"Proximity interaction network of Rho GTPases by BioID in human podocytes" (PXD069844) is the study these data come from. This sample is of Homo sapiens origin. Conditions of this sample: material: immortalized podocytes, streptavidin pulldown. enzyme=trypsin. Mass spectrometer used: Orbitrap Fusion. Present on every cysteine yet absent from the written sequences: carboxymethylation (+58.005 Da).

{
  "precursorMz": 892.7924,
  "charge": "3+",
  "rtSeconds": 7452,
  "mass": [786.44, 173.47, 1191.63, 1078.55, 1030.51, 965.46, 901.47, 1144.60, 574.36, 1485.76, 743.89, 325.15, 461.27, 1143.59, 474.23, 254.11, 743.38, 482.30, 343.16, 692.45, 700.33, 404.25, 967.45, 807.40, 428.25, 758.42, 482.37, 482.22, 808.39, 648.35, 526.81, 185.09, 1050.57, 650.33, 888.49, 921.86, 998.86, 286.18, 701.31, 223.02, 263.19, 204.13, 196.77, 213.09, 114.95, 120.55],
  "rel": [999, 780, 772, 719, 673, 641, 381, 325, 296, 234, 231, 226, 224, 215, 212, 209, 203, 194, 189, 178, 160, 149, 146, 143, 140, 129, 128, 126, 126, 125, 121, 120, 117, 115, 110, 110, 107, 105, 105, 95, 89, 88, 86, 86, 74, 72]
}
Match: KYDLESASAILPSSAIEDPDLGSLGK, 0.90
Elemental formula: C117H190N28O43
Calculated monoisotopic mass: 2675.3542 Da
Error: +0.5 ppm
Explained intensity: 58%
From protein: Rab11 family-interacting protein 5 (RAB11FIP5, Q9BXF6)
Protein positions: 202-227
Organism: Homo sapiens
Order not shown by the fragments: K1-A7, S8-A9, P12-A15, P19-D20, S23-L24, G25-K26
Fragment annotation: 204.13 is y2, 404.25 is y4, 461.27 is y5, 574.36 is y6, 786.44 is y8, 901.47 is y9, 1030.51 is y10, 1143.59 is y11, 1485.76 is y15, 743.38 is y15(2+), 807.40 is b7, 965.46 is b9, 1078.55 is b10, 1191.63 is b11, 474.23 is b9-H2O(2+), 185.09 is internal PS, 213.09 is internal DP, 343.16 is internal PSSA